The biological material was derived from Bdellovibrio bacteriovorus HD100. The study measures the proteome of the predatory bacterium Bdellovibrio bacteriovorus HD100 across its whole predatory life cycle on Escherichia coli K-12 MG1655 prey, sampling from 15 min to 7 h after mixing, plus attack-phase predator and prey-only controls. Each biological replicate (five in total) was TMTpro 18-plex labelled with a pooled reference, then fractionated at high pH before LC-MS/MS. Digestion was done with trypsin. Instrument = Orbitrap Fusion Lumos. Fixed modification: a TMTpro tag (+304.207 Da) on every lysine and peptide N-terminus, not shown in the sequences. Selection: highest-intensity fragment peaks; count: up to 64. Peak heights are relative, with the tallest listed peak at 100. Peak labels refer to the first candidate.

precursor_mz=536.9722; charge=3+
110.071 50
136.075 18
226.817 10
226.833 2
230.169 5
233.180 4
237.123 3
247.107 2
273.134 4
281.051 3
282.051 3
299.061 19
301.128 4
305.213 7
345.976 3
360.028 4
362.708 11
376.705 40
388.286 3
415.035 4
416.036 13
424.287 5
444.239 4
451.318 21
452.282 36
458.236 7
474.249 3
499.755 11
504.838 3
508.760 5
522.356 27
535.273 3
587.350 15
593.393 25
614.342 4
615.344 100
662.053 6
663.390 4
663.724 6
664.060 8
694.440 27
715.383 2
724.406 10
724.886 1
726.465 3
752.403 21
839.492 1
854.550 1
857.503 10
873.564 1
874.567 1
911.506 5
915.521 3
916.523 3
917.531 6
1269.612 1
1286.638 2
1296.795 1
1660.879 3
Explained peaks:
451.318 → y1
522.356 → y2
593.393 → y3
694.440 → y4
857.503 → y5
452.282 → b1
615.344 → b2
752.403 → b3
376.705 → b3^2
458.236 → b4^2
508.760 → b5^2
839.492 → y5-H2O
499.755 → b5-H2O^2
535.273 → b6-H2O^2
424.287 → a1
587.350 → a2
724.406 → a3
273.134 → YH-CO internal
301.128 → YH internal
110.071 → H immonium
136.075 → Y immonium
305.213 → tag ion
Peptide call: FYHYTAAK (confidence 0.99)
Mods: only the fixed ones
Theoretical neutral mass: 1607.8957 Da
Mass error: -0.6 ppm
Intensity explained: 74%
Backbone bonds with an ion: 7 of 7
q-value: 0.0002
From protein: Uncharacterized protein (Bd1970, Q6MLN7)
Organism: Bdellovibrio bacteriovorus
Measured neutral mass: 1607.895 Da
Stretches of unproven order: none